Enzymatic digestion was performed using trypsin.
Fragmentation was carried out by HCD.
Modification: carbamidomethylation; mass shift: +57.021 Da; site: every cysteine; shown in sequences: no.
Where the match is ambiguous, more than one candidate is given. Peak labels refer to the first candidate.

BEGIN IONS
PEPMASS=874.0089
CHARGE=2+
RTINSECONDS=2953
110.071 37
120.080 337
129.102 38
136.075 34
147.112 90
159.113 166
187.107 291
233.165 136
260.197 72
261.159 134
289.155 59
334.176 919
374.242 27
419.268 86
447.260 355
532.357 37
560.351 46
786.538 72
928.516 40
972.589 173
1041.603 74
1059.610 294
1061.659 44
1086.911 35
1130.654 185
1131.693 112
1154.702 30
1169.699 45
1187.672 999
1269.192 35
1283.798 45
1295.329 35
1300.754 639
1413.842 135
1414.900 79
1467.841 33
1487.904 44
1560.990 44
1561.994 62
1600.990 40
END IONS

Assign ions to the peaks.
m/z 147.112: y1 +K
m/z 260.197: y2 +L
m/z 972.589: y9
m/z 1059.610: y10 +S
m/z 1130.654: y11 +A
m/z 1187.672: y12 +G
m/z 1300.754: y13 +L
m/z 1413.842: y14 +I
m/z 187.107: b2 +SV
m/z 334.176: b3 +F
m/z 447.260: b4 +I
m/z 560.351: b5 +L
m/z 129.102: y1-H2O
m/z 1041.603: y10-H2O
m/z 159.113: a2
m/z 233.165: int(FI-CO)
m/z 261.159: int(FI)
m/z 374.242: int(FIL)
m/z 120.080: immonium F

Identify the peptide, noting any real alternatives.
SVFILGASGETGRVLLK (firm, 99%)

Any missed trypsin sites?
The sequence shows 1: after R13.

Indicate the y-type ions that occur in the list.
y1, y2, y9, y10, y11, y12, y13 and y14.

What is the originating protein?
Protein HTATIP2 (HTATIP2, Q9BUP3), residues 20 to 36.